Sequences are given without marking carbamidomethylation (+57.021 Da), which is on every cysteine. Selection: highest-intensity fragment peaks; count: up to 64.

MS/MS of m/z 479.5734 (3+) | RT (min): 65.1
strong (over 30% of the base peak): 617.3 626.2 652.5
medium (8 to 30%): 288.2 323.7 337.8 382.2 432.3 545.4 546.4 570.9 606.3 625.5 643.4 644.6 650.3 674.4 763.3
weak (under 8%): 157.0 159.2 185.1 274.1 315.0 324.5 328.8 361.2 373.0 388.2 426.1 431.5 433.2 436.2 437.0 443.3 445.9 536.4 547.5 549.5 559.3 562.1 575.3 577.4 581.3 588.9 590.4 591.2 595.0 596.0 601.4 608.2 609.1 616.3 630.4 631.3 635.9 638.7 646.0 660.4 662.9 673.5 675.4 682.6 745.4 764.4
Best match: SVKYPVIDHTYD
Est. probability: 0.99
Chemical formula: C66H97N15O21; Matched intensity: 44%; Bond coverage: 6 of 11; Protein: Probable succinate dehydrogenase [ubiquinone] flavoprotein subunit, mitochondrial (sdh1, Q9UTJ7); Taxon: Schizosaccharomyces pombe; Measured neutral mass: 1435.698 Da; Peptide ends: one end was not made by the enzyme; Order not fixed by the main ion series: S1-V2, K3-P5, D8-T10
Ions assigned: 650.3 is y5, 763.3 is y6, 382.2 is y6++, 626.2 is y10++, 575.3 is b5, 288.2 is b5++, 674.4 is b6, 337.8 is b6++, 570.9 is b10++, 652.5 is b11++, 643.4 is b11-H2O++, 764.4 is y6 isotope

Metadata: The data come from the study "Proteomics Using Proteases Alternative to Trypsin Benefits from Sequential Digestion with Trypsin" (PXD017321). The sample under study is from Schizosaccharomyces pombe OY26. The sample: strain: oy26; material: whole cell lysate; extract: in-gel digest with GluC. Digested with Glu-C. Instrument used: LTQ Orbitrap Elite. Fragmentation used: CID. The fragment scans are low resolution (about ±0.5 m/z).